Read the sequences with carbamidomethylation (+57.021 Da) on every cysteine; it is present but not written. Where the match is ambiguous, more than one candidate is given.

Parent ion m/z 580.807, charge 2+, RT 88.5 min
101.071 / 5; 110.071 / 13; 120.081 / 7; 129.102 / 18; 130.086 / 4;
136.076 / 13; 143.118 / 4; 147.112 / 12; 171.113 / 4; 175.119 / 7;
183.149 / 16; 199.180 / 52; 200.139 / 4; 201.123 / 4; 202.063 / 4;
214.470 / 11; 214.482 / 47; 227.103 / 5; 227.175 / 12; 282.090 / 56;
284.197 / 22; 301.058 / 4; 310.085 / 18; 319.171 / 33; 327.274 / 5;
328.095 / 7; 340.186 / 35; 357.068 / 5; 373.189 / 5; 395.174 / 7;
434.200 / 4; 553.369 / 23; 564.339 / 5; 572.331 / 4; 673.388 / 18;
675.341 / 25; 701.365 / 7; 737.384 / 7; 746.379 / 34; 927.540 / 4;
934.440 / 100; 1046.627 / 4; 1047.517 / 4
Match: IIGMAGALDGSR
Match confidence: 0.99
Other candidates: nothing close
Chemical formula: C48H85N15O16S
Bond coverage: 8 of 11
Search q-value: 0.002
Precursor neutral mass: 1159.599 Da
Assigned peaks: 143.12 is int(IG-28) | 171.11 is int(IG) | 175.12 is y_1 | 199.18 is a_2 | 227.18 is b_2 | 284.20 is b_3 | 319.17 is y_3 | 373.19 is int(IGMA) | 434.20 is y_4 | 675.34 is y_7 | 746.38 is y_8 | 934.44 is y_10 | 1047.52 is y_11

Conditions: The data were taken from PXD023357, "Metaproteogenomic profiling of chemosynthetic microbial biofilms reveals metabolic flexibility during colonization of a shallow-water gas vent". The sample: organism: microbial mat metagenome (Epsilon- and Gammaproteobacteria); material: filamentous microbial biofilm; setting: shallow-water marine gas vent, about 3 m depth; extract: total protein, Laemmli buffer and urea, in-gel trypsin digest; method: label-free nanoLC-MS/MS, C18, Q Exactive HF, data-dependent acquisition. The digestion used trypsin.